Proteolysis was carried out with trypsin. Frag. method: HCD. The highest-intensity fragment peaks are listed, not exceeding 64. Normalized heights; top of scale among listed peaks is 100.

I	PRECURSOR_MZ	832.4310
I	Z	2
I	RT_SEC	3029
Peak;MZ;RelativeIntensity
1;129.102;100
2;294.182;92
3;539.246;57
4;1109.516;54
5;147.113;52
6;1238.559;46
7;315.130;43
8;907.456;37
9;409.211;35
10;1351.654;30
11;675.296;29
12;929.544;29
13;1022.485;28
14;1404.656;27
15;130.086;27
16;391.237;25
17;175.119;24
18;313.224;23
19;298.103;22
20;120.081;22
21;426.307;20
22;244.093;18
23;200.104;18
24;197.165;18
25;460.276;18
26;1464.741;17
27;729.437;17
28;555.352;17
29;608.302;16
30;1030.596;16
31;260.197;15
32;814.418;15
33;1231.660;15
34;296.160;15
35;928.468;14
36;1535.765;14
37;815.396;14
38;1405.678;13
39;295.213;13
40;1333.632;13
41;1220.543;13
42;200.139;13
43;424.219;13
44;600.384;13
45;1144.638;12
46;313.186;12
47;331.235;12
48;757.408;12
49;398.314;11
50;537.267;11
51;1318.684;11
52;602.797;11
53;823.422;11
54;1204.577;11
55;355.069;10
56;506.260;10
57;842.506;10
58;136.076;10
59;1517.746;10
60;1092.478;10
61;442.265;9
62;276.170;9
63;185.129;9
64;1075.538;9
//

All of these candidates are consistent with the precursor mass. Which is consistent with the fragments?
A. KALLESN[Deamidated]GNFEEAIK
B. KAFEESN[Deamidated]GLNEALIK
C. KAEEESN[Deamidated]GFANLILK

The answer is A.

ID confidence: 0.99
Fragment matches:
y1-H2O	129.102
y10	1109.516
y1	147.113
y11	1238.559
y8	907.456
y12	1351.654
y9	1022.485
b13	1404.656
y1-NH3	130.086
b3	313.224
imm(F)	120.081
b4	426.307
y4	460.276
y13	1464.741
b5	555.352
y2	260.197
b8	814.418
b9	928.468
y14	1535.765
b3-H2O	295.213
b12	1333.632
y11-H2O	1220.543
b2	200.139
y3	331.235
b7	757.408
a4	398.314
b11++	602.797
parent-H2O++	823.422
b11	1204.577
b14	1517.746
y10-NH3	1092.478
y4-H2O	442.265
internal-AL	185.129
b10	1075.538